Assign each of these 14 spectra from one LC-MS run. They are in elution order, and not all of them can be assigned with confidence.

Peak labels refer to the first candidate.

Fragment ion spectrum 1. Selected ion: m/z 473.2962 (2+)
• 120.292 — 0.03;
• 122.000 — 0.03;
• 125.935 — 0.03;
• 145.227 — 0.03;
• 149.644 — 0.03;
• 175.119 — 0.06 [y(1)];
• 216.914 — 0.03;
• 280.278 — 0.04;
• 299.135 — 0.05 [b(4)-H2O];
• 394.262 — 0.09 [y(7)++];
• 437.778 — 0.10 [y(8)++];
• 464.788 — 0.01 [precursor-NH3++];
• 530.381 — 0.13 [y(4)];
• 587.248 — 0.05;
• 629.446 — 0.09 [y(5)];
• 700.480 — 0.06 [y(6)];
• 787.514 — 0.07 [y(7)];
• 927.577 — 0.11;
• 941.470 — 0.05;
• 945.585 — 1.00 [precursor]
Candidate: ASSAVKVKR
Confidence: 99%
Elemental formula: C40H76N14O12; Calculated mass: 944.5767 Da; Stretches of unproven order: K6-K8

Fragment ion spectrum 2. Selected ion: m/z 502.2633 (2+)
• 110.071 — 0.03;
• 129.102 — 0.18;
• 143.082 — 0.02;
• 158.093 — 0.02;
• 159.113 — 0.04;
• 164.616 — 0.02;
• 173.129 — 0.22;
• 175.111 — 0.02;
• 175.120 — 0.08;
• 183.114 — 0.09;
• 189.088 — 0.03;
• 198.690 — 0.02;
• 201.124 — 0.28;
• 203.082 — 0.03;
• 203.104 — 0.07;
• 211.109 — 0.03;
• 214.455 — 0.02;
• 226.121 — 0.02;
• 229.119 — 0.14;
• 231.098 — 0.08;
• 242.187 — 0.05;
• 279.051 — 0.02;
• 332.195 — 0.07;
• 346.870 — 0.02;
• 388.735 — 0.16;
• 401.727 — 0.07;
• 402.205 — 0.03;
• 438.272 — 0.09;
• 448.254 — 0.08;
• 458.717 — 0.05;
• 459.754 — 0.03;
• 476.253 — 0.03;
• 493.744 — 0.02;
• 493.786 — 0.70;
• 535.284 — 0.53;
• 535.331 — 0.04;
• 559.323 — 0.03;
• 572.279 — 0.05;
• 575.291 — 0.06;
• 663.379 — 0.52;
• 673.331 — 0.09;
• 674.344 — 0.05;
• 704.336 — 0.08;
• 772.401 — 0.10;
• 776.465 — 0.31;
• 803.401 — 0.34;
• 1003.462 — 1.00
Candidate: none found

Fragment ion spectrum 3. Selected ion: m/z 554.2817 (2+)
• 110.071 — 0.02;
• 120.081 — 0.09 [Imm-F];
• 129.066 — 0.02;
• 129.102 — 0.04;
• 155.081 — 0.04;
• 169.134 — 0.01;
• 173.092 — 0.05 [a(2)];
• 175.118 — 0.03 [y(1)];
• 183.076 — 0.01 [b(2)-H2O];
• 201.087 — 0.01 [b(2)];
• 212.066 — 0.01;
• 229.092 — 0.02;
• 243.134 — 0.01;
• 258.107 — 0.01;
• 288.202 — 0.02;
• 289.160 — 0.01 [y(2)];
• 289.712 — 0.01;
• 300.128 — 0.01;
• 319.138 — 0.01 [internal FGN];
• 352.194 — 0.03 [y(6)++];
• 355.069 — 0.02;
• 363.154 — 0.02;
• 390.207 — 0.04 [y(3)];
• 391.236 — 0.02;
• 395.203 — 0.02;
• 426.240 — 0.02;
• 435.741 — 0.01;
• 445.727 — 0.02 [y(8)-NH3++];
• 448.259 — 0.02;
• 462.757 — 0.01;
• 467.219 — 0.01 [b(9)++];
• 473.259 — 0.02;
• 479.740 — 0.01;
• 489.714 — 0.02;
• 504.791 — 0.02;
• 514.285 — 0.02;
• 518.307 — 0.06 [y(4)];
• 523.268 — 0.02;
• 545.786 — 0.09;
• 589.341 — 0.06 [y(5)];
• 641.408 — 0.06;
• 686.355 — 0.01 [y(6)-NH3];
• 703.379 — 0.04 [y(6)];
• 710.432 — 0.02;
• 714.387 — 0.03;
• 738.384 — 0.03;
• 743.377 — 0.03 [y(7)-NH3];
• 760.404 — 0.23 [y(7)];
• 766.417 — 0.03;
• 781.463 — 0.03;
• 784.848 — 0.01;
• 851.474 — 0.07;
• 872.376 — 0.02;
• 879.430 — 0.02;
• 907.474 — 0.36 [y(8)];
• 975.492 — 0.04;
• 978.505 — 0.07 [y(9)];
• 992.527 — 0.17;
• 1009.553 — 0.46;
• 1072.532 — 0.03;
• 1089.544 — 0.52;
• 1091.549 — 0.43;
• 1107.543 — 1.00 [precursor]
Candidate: EAFGNAKTNR
Confidence: 99%
Elemental formula: C46H74N16O16; Calculated mass: 1106.5469 Da; Stretches of unproven order: none

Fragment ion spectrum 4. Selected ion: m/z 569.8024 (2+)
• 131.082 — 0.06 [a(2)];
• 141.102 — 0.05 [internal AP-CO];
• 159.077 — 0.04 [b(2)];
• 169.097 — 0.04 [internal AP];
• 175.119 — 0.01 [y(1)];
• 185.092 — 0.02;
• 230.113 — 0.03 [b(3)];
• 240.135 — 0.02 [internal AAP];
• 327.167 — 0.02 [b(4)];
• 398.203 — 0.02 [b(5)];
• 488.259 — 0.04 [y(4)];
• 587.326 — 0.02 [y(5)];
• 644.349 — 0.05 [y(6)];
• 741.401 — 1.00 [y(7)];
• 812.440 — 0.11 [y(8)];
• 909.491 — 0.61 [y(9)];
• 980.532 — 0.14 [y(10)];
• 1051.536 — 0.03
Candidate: SAAPAPGVGQQR
Confidence: 99%
Elemental formula: C47H79N17O16; Calculated mass: 1137.5891 Da; Stretches of unproven order: S1-A2, G9-Q11

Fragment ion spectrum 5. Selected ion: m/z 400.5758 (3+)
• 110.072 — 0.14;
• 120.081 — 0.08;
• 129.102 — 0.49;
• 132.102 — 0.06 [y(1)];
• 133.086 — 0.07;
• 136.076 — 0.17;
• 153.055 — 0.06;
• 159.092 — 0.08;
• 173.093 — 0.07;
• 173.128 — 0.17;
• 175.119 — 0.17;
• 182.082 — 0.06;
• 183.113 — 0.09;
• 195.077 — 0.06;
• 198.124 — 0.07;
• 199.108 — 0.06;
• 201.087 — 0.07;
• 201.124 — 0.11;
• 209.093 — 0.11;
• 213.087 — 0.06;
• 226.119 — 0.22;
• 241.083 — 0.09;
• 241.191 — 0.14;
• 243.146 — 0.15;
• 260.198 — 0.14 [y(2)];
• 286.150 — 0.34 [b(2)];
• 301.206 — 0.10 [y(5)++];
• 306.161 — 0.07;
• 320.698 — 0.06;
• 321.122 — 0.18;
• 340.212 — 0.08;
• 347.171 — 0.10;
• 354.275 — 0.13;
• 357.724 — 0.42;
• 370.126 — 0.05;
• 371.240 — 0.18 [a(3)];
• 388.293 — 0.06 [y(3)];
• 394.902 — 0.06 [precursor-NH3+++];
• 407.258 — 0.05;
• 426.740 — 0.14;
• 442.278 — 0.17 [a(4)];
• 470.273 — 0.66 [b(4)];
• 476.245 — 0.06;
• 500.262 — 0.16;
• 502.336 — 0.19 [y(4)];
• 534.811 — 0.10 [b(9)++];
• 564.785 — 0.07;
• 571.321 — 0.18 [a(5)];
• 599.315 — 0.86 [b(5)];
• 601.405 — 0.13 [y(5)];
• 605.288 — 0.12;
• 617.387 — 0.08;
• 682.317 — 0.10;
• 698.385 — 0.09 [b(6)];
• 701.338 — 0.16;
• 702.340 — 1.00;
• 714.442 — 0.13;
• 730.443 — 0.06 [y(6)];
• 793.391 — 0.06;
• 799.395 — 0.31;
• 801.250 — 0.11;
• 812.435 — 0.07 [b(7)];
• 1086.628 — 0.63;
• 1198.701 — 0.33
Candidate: REIAEVNKKL
Confidence: 99%
Elemental formula: C52H94N16O16; Calculated mass: 1198.7034 Da; Stretches of unproven order: R1-E2, I3-A4

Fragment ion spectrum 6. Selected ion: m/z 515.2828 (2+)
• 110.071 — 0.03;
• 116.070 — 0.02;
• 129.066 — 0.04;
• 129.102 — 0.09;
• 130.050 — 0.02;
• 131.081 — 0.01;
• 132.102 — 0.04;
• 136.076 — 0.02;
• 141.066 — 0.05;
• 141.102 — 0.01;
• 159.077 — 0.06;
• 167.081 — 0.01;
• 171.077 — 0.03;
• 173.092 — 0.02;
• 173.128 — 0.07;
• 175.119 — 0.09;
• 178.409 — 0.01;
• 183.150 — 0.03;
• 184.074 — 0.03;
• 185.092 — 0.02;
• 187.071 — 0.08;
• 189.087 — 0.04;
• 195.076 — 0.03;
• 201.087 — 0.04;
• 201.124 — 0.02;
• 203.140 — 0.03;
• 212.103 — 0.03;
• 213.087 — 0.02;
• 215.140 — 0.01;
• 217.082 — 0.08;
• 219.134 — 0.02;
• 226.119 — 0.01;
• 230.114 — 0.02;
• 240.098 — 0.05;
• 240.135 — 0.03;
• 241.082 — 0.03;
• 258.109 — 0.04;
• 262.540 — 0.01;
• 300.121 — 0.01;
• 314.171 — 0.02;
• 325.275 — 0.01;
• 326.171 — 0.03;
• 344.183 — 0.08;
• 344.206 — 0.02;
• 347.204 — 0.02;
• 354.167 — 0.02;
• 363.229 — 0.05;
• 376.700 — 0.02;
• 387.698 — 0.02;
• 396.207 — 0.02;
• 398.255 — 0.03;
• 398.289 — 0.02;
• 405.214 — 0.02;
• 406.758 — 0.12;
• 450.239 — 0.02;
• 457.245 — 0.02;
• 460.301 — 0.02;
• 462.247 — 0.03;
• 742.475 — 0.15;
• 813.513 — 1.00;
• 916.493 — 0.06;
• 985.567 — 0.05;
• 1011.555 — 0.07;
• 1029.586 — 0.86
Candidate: unidentified

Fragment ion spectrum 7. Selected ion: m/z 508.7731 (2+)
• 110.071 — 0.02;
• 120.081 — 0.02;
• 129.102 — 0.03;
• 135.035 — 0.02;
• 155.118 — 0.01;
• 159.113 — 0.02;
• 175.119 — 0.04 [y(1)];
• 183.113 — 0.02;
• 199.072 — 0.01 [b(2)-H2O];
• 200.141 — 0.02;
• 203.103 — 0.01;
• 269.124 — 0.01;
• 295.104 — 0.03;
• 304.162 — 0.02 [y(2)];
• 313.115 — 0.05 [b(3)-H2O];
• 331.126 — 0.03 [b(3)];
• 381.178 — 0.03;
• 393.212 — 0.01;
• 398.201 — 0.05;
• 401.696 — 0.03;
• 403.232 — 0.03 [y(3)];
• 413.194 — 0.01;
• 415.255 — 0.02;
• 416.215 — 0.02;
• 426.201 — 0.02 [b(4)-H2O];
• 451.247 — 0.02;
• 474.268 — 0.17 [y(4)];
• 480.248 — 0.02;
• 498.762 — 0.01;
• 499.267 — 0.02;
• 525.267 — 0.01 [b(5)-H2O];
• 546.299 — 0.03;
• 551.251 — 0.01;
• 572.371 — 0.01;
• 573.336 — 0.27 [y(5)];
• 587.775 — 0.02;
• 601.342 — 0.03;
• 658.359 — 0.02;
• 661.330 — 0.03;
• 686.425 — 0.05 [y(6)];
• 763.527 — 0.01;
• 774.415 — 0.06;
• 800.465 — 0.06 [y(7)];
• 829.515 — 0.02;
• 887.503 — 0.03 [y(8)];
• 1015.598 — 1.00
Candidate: ESNIVAVER
Confidence: 99%
Elemental formula: C42H73N13O16; Calculated mass: 1015.5298 Da; Stretches of unproven order: none

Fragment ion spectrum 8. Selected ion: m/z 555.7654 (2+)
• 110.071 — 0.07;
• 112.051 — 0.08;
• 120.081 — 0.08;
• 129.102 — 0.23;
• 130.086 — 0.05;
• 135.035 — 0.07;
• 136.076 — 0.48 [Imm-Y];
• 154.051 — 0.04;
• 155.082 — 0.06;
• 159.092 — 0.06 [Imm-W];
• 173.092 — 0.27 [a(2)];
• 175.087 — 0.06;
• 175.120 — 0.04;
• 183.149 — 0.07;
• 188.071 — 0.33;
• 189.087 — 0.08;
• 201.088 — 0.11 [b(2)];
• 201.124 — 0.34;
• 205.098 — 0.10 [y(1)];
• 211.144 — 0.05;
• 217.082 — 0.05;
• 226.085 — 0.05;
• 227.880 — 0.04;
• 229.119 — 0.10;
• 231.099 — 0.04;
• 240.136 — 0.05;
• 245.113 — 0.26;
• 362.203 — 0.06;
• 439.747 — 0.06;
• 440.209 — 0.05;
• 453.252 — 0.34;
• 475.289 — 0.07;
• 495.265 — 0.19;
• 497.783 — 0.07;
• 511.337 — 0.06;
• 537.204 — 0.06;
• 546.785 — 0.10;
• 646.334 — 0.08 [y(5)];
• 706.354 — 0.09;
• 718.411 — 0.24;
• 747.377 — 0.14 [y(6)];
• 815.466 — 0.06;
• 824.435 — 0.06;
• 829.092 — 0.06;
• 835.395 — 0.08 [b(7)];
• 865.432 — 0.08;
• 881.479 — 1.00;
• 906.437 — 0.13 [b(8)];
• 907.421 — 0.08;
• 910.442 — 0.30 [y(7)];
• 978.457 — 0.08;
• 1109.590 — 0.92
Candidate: AEYTKNQAW
Confidence: 85%
Close rivals: AEYVSAREW (prob. 5%)
The fragments do not clearly separate these candidates.
Elemental formula: C50H71N13O16; Calculated mass: 1109.5142 Da; Stretches of unproven order: A1-E2, K5-Q7

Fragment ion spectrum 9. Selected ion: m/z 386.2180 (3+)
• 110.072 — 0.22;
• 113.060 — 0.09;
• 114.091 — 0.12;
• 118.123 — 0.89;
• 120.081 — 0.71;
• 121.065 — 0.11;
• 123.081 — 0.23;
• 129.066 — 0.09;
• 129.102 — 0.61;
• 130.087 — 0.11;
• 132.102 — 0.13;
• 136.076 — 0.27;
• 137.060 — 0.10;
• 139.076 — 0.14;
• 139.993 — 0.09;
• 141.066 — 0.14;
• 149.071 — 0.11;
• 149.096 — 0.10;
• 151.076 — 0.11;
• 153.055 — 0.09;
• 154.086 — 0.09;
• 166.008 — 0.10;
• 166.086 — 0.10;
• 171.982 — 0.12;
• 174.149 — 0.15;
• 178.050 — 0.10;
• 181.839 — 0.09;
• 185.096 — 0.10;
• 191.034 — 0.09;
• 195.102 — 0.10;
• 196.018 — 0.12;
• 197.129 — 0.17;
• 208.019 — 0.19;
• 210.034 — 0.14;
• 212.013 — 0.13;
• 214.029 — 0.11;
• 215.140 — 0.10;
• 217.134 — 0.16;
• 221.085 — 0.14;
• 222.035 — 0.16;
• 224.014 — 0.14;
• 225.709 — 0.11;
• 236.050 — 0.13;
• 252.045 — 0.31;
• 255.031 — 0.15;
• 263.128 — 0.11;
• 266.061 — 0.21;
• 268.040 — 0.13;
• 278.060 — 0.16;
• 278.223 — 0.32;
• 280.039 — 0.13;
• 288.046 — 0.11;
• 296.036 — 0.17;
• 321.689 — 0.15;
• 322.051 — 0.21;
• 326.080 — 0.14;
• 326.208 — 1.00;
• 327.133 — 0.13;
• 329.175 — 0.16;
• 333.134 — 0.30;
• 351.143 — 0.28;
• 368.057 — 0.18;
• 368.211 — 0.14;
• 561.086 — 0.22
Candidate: no reliable match

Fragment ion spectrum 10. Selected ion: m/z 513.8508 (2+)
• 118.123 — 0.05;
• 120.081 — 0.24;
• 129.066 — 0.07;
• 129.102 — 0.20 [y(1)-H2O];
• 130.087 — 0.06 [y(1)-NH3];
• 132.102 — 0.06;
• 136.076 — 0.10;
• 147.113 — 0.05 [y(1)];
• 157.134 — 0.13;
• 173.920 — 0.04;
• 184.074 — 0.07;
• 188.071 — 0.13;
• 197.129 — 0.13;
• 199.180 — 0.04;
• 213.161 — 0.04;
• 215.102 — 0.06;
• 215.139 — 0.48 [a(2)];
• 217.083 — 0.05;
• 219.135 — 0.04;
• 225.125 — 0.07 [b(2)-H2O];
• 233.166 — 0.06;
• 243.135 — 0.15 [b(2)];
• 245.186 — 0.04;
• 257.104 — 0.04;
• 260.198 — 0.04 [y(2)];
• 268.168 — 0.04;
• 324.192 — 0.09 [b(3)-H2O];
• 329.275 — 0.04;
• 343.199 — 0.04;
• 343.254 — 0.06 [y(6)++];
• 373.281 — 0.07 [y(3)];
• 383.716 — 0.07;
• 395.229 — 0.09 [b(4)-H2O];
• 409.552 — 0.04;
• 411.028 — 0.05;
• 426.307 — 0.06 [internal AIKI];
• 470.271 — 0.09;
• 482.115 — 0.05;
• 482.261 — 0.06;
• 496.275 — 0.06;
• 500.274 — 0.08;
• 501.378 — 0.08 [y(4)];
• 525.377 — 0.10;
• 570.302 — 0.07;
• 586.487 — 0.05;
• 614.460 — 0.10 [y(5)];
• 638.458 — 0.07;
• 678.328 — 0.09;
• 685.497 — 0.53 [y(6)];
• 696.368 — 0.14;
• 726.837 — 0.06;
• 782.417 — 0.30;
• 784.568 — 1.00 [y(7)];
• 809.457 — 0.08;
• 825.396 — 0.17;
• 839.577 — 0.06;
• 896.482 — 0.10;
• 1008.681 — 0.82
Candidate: EIVAIKILK
Confidence: 80%
Close rivals: ELVAIKIIK (prob. 15%)
The sequence fits with Ile and with Leu.

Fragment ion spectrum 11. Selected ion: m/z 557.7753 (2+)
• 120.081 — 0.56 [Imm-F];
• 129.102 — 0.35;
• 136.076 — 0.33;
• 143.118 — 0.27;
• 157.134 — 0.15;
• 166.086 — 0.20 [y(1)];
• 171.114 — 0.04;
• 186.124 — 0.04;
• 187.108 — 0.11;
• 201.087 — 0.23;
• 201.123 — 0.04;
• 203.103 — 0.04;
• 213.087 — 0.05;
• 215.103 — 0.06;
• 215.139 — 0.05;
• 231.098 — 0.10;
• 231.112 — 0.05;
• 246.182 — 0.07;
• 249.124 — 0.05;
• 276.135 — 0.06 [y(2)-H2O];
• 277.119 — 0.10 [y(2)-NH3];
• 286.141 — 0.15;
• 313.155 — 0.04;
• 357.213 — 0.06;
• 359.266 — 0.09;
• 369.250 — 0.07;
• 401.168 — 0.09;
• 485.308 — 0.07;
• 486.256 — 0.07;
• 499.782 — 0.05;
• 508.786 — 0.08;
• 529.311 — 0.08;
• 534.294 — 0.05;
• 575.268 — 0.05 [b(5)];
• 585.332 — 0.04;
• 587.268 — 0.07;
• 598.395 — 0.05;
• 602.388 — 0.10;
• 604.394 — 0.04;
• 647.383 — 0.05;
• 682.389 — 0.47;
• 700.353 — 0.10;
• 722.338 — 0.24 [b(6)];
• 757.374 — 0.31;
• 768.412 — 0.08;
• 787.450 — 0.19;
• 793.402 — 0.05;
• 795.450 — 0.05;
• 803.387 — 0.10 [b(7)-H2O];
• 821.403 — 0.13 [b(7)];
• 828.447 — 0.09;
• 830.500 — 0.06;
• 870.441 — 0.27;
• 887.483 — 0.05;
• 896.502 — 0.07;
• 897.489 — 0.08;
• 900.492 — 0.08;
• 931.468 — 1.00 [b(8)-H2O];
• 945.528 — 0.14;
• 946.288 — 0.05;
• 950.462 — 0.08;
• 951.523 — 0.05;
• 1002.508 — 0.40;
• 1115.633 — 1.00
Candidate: KESETFVQF
Confidence: 90%
Elemental formula: C51H75N11O17; Calculated mass: 1113.5342 Da; Stretches of unproven order: K1-T5
Probable second peptide in the scan: GLDDIKDLKV, 2+, precursor 558.32. Ions: 171.114 [b(2)], 246.182 [y(2)], 286.141 [b(3)], 359.266 [y(3)], 401.168 [b(4)], 602.388 [y(5)], 757.374 [b(7)], 830.500 [y(7)], 945.528 [y(8)]

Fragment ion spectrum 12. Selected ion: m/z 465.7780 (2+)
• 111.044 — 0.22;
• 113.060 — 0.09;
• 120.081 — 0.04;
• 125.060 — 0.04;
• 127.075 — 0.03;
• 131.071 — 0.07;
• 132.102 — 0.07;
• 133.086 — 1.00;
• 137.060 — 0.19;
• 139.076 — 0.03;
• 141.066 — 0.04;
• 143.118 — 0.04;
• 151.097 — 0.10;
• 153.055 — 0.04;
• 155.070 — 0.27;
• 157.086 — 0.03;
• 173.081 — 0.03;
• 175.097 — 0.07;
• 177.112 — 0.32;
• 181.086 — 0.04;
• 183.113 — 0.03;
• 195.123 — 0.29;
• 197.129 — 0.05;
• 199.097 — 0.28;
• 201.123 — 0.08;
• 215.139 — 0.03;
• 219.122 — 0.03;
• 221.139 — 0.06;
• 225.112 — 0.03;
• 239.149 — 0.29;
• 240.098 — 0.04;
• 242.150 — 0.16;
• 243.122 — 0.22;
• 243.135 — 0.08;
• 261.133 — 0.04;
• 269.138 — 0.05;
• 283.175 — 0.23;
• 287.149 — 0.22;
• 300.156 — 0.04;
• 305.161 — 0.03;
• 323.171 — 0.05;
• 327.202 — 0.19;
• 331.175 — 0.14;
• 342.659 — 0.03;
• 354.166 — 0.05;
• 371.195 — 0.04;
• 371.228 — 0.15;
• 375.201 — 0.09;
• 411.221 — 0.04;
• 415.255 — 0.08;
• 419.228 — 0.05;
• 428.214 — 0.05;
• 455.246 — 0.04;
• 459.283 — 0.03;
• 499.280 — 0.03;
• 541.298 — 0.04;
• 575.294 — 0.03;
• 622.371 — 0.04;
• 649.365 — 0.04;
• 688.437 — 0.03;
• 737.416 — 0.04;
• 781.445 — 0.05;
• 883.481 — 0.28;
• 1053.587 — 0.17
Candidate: unidentified

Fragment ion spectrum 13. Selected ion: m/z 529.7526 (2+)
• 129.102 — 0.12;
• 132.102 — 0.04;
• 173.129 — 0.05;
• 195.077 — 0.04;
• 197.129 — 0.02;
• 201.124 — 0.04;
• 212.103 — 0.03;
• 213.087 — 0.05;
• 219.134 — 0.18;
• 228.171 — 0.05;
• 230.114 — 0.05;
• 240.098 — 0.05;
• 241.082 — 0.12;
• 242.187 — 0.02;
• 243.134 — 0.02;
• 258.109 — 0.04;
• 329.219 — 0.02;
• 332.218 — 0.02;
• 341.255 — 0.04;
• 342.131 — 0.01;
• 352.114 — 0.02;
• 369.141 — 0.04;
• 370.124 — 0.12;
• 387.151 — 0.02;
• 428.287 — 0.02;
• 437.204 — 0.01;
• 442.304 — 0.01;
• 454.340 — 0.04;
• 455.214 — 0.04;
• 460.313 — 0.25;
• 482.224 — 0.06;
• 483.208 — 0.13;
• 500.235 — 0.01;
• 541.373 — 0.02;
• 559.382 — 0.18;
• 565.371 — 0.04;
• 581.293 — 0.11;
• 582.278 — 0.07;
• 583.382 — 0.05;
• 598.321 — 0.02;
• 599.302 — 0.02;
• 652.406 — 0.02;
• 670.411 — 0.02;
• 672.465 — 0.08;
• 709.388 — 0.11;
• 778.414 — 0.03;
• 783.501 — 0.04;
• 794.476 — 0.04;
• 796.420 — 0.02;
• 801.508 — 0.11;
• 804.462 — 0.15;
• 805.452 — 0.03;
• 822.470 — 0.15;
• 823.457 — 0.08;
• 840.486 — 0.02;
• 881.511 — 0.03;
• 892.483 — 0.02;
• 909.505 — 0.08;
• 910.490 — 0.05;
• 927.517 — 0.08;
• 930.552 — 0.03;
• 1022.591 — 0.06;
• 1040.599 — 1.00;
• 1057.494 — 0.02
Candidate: none found
Part of the spectrum fits: QEELVKISL, 2+, precursor 529.81. Ions: 132.102 [y(1)], 219.134 [y(2)], 258.109 [b(2)], 332.218 [y(3)], 387.151 [b(3)], 460.313 [y(4)], 500.235 [b(4)], 559.382 [y(5)], 599.302 [b(5)], 672.465 [y(6)], 801.508 [y(7)], 840.486 [b(7)], 927.517 [b(8)], 930.552 [y(8)]

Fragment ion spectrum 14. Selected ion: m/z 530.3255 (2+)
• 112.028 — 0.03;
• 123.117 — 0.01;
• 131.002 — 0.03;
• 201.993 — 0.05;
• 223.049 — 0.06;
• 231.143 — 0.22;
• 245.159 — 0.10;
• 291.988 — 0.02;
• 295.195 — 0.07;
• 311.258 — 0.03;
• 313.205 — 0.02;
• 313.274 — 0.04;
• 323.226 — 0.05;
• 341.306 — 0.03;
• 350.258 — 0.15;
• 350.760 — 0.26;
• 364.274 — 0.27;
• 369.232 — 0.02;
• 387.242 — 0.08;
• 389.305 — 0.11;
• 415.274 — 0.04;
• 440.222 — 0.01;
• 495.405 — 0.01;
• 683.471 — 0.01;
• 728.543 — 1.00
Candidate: unassigned

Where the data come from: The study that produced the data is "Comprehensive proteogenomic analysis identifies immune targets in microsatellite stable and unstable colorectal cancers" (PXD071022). Taxonomy: Homo sapiens. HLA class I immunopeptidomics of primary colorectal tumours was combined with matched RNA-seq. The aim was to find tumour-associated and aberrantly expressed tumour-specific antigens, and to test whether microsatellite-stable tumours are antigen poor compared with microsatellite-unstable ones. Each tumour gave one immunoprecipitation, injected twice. Sample conditions: material: primary tumor tissue (colon); clinical group: colorectal adenocarcinoma; extract: HLA class I peptides (W6/32 immunoprecipitation). No enzymatic digestion preceded the measurement of these peptides. For these measurements the instrument was Orbitrap Ascend.